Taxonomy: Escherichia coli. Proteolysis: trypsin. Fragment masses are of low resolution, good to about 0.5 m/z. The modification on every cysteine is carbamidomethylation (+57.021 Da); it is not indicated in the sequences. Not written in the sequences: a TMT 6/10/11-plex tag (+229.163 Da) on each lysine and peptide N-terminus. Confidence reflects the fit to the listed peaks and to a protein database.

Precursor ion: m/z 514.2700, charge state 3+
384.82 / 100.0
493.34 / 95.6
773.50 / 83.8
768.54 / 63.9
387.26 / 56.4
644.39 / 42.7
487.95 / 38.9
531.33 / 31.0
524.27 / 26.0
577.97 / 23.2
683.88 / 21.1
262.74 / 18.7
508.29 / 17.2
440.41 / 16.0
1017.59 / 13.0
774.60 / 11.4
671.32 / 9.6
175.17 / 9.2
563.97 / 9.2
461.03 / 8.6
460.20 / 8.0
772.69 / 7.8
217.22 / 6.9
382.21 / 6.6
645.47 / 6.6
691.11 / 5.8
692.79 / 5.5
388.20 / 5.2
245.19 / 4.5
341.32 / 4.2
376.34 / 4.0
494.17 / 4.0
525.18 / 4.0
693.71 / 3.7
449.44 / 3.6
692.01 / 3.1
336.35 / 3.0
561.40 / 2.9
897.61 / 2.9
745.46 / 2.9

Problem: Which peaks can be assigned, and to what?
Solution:
175.17 → y1 +R
387.26 → y3 +PD
524.27 → y4 +H
262.74 → y4 2+
671.32 → y5 +F
336.35 → y5 2+
768.54 → y6 +P
384.82 → y6 2+
449.44 → y7 2+ +E
460.20 → b2 +TE
531.33 → b3 +A
644.39 → b4 +L
773.50 → b5 +E
1017.59 → b7 +PF
577.97 → b8 2+ +H
683.88 → b10 2+ +PD
440.41 → y7-H2O 2+
508.29 → prec-H2O 3+
388.20 → y3 M+1
525.18 → y4 M+1
645.47 → b4 M+1
774.60 → b5 M+1

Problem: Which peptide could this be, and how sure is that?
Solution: TEALEPFHPDR, probability 0.99

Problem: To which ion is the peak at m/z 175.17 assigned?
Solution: Assignment for m/z 175.17: y1, i.e. the last residue (R), charge 1+.

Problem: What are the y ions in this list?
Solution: y1, y3, y4, y5, y6 and y7.

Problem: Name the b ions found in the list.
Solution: b2, b3, b4, b5, b7, b8 and b10.